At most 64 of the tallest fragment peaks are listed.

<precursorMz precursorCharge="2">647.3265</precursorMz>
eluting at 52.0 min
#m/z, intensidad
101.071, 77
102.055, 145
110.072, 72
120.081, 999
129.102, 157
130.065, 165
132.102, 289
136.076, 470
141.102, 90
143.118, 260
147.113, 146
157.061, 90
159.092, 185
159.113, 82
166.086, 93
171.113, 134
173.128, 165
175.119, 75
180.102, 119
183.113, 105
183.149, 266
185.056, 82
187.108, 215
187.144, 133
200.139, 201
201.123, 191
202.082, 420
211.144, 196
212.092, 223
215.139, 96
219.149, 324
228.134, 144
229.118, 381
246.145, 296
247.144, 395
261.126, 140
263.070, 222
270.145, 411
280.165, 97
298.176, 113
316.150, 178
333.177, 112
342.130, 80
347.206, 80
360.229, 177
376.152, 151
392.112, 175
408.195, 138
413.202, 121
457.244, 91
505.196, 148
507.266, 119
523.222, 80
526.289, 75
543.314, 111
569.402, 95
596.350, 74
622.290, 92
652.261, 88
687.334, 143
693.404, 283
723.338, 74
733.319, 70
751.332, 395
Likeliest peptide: VFLM(ox)DEPLSNL, 0.99
Modifications: oxidation on M4
Monoisotopic mass: 1292.6322 Da
Precursor error: +4.8 ppm
Share of listed intensity explained: 47%
Measured neutral mass: 1292.638 Da
Stretches of unproven order: V1-F2, P7-L8
Fragment ions: immonium E = 102.055; immonium F = 120.081; y1 = 132.102; a2 = 219.149; y2-H2O = 228.134; y2-NH3 = 229.118; y2 = 246.145; b2 = 247.144; int(PLS-H2O) = 280.165; int(PLS) = 298.176; y3-NH3 = 316.150; y3 = 333.177; int(DEP) = 342.130; b3 = 360.229; int(LM(ox)D) = 376.152; int(M(ox)DE) = 392.112; int(FLM(ox)) = 408.195; int(LM(ox)DE) = 505.196; b4 = 507.266; int(FLM(ox)D) = 523.222; y5-NH3 = 526.289; y5 = 543.314; b5 = 622.290; b6-CH4SO = 687.334; a6 = 723.338; b6-H2O = 733.319; b6 = 751.332

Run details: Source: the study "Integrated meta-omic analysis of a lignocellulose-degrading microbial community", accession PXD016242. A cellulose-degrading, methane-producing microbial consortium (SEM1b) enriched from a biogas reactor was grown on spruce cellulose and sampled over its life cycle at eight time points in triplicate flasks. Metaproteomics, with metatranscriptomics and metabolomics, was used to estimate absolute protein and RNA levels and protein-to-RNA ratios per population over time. Recorded for this sample: organism: SEM1b microbial consortium (Ruminiclostridium thermocellum, Coprothermobacter proteolyticus, Methanothermobacter thermautotrophicus and others); material: cells from culture; medium: spruce cellulose medium; time: 38 h. Digested with trypsin. The mass spectrometer used was Q Exactive, with HCD as the fragmentation method.